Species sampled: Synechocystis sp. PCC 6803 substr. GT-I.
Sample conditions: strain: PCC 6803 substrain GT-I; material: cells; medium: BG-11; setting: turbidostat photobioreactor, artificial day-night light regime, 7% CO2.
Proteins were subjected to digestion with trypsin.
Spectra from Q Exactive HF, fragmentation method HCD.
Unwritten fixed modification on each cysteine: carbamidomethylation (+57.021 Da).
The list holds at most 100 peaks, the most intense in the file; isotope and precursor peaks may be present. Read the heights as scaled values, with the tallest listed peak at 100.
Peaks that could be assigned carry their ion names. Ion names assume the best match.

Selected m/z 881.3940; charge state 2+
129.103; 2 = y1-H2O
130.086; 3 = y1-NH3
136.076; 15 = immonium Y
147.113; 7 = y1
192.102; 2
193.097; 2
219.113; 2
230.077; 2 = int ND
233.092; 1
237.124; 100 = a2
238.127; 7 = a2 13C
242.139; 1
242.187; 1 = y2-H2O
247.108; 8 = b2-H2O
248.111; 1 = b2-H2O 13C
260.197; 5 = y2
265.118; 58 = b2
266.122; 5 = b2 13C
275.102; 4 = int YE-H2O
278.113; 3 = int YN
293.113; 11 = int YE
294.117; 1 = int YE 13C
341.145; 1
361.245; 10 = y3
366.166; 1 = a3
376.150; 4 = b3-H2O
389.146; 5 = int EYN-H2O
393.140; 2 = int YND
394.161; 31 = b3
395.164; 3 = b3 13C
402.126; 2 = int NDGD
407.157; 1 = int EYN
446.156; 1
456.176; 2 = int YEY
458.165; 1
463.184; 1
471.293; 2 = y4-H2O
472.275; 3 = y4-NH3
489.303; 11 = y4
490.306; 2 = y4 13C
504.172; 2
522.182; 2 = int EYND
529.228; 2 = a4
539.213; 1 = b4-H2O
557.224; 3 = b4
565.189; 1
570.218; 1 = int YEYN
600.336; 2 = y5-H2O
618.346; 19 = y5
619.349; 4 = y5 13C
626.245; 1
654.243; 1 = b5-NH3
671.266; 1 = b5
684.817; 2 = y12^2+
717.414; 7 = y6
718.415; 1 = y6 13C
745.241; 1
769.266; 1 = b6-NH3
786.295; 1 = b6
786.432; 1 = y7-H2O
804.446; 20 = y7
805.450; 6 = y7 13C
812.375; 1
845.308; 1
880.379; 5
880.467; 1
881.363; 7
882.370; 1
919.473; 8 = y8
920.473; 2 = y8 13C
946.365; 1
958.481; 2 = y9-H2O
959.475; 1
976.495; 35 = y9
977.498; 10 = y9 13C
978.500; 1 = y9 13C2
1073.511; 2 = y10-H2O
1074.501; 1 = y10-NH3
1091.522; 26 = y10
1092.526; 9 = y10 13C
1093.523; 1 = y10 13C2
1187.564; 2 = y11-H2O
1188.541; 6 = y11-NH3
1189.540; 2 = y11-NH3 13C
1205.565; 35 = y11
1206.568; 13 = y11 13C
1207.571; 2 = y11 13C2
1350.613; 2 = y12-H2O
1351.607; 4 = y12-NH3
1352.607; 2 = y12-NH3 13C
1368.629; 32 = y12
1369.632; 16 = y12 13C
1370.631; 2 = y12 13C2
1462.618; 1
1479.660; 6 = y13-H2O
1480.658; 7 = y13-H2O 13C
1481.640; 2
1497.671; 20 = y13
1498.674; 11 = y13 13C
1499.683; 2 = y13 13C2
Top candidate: TYEYNDGDSVEQTLK, probability 0.99
Formula: C75H112N18O31
Precursor mass error: -0.4 ppm
Matched intensity: 94%
Cleavages seen: 13 of 14
Order not shown by the fragments: T1-Y2